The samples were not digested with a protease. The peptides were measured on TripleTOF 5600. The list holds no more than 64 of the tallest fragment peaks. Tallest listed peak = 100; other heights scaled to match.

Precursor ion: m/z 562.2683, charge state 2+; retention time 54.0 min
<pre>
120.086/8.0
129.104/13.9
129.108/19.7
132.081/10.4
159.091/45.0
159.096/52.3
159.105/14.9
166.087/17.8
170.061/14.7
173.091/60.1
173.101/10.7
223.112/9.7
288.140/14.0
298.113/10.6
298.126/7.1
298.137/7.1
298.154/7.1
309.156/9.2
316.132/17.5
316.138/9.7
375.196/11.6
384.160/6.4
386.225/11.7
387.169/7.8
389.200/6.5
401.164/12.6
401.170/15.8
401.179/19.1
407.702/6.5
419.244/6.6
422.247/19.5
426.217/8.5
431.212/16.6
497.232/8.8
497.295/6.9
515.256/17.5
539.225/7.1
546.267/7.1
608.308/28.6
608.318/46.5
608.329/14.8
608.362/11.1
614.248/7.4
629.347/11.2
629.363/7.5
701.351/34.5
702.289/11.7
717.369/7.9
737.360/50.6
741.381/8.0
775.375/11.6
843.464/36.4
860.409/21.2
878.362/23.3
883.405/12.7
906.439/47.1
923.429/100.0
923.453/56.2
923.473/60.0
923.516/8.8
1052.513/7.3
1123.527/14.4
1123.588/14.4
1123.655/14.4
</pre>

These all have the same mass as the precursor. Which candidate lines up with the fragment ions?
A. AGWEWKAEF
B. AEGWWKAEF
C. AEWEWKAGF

It's C: AEWEWKAGF.

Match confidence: secure
Peak annotations: y1 +F at 166.09; y2 +G at 223.11; y4 +KA at 422.25; y5 +W at 608.32; y6 +E at 737.36; y7 +W at 923.45; b3 +AEW at 387.17; b5 +EW at 702.29; b7-H2O at 883.41; a2 at 173.09; precursor at 1123.53; immonium W at 159.09